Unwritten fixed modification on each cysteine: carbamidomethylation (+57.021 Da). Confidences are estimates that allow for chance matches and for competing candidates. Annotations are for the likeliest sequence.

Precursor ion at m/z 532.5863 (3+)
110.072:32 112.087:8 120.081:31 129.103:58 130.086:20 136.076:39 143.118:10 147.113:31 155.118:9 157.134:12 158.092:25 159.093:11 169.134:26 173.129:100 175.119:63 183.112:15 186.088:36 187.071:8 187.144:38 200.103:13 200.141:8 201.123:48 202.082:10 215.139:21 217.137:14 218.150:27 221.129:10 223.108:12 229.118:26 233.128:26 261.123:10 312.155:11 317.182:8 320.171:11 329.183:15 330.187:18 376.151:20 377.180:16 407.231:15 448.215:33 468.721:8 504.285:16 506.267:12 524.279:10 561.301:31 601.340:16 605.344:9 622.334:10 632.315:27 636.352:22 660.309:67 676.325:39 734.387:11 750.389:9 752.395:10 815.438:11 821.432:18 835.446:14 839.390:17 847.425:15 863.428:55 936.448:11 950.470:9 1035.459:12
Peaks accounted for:
m/z 175.119: y1
m/z 377.180: y3
m/z 448.215: y4
m/z 561.301: y5
m/z 676.325: y6
m/z 839.390: y7
m/z 936.448: y8
m/z 468.721: y8^2+
m/z 320.171: b2
m/z 660.309: b6
m/z 1035.459: b9
m/z 158.092: y1-NH3
m/z 229.118: b4-NH3^2+
m/z 632.315: a6
m/z 376.151: int. PYD
m/z 112.087: immonium R-NH3
m/z 136.076: immonium Y
Best hit: RYPGGEPYDLASDR (99%)
Monoisotopic mass: 1594.7376 Da | Matched intensity: 32% | Bonds covered: 8 of 13 | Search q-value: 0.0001 | Organism: Myxococcus xanthus | Observed mass: 1594.737 Da

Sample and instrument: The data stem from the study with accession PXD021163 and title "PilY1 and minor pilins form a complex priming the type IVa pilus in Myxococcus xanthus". The sample comes from Myxococcus xanthus DK 1622. Conditions of this sample: strain: DK1622 derivative. The protease here was trypsin. These spectra were measured on Q Exactive.